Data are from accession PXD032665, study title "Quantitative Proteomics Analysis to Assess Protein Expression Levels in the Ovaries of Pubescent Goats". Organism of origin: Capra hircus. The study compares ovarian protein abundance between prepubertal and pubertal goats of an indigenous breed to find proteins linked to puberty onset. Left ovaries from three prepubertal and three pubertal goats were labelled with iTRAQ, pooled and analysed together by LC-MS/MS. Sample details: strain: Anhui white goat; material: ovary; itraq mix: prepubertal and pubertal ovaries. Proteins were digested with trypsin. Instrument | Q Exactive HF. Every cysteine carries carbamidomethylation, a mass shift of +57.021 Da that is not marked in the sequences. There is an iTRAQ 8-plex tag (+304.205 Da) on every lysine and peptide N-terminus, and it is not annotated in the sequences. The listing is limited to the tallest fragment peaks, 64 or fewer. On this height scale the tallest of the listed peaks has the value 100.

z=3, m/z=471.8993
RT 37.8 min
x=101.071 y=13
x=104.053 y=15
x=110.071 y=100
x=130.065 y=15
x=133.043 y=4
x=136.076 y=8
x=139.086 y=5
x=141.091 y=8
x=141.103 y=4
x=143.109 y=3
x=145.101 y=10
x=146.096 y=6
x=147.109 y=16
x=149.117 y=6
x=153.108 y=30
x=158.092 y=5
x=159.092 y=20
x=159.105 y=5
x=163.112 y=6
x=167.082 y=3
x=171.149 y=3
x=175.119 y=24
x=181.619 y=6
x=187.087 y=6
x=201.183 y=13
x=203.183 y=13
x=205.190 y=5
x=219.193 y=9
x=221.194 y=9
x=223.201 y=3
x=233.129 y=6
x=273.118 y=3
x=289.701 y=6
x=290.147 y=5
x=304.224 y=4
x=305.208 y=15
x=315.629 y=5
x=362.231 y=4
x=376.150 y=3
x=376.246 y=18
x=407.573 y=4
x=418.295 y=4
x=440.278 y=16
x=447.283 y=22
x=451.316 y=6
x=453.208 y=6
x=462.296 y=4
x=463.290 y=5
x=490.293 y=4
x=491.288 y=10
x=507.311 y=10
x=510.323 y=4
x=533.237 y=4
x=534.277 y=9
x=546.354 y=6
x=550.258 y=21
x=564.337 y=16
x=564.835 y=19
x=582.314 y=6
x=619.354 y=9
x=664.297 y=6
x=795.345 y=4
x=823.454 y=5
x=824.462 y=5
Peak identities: 175.119 -> y1, 290.147 -> y2, 453.208 -> y3, 550.258 -> y4, 664.297 -> y5, 795.345 -> y6, 491.288 -> b1, 619.354 -> b2, 158.092 -> y1-NH3, 273.118 -> y2-NH3, 533.237 -> y4-NH3, 463.290 -> a1, 376.150 -> int(PYD), 101.071 -> imm Q, 104.053 -> imm M, 136.076 -> imm Y, 159.092 -> imm W
Assignment: WQMNPYDR
Conf.: 0.99
Alternatives: none
Modifications: only the fixed ones
Chemical formula: C56[13C]7H92N17[15N]O17S
Calculated mass: 1412.6814 Da
Share of listed intensity explained: 25%
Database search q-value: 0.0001
Precursor neutral mass: 1412.676 Da